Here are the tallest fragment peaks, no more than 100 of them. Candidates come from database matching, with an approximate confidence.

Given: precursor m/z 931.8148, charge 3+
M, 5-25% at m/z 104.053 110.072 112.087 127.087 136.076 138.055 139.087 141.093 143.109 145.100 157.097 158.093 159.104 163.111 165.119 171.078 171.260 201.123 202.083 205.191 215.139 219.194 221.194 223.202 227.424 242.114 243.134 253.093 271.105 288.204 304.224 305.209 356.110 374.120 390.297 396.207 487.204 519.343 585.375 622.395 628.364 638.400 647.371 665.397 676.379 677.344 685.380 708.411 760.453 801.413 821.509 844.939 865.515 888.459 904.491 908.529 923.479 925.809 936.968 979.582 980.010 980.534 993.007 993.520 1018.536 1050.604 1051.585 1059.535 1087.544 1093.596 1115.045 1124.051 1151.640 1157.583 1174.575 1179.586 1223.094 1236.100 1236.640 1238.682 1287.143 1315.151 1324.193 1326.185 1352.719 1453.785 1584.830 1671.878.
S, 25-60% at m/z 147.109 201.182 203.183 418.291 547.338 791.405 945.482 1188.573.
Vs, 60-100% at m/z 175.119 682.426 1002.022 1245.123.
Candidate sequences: {"[+304.2054]-LEEDINSSMTNSTAASRPPVTLR": "99%"}
Calculated mass: 2792.4281 Da
Error: -2.0 ppm
Backbone bonds with an ion: 14 of 22
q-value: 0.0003
Order taken from the database: M9-T10, S12-R17, P19-T21
Ions assigned:
175.119: y_1
288.204: y_2
585.375: y_5
682.426: y_6
628.364: y_12++
685.380: y_13++
801.413: y_15++
844.939: y_16++
888.459: y_17++
945.482: y_18++
1002.022: y_19++
1059.535: y_20++
1124.051: y_21++
1188.573: y_22++
418.291: b_1
547.338: b_2
676.379: b_3
791.405: b_4
904.491: b_5
1018.536: b_6
158.093: y_1-NH3
665.397: y_6-NH3
821.509: y_7-NH3
908.529: y_8-NH3
979.582: y_9-NH3
1050.604: y_10-NH3
1151.640: y_11-NH3
1238.682: y_12-NH3
1352.719: y_13-NH3
1453.785: y_14-NH3
1584.830: y_15-NH3
936.968: y_18-NH3++
993.007: y_19-H2O++
993.520: y_19-NH3++
1115.045: y_21-H2O++
1179.586: y_22-H2O++
1087.544: b_7-H2O
1174.575: b_8-H2O
1245.123: b_21-NH3++
390.297: a_1
519.343: a_2
925.809: parent-H2O+++
201.123: internal VT
202.083: internal NS
215.139: internal TL
356.110: internal EED-H2O
374.120: internal EED
487.204: internal EEDI
104.053: immonium M
112.087: immonium R-NH3

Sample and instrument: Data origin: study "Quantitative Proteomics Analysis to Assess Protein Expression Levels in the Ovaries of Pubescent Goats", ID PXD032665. Source organism: Capra hircus. Conditions of this sample: strain: Anhui white goat; material: ovary; itraq mix: prepubertal and pubertal ovaries. The digestion used trypsin. Mass spectrometer: Q Exactive HF.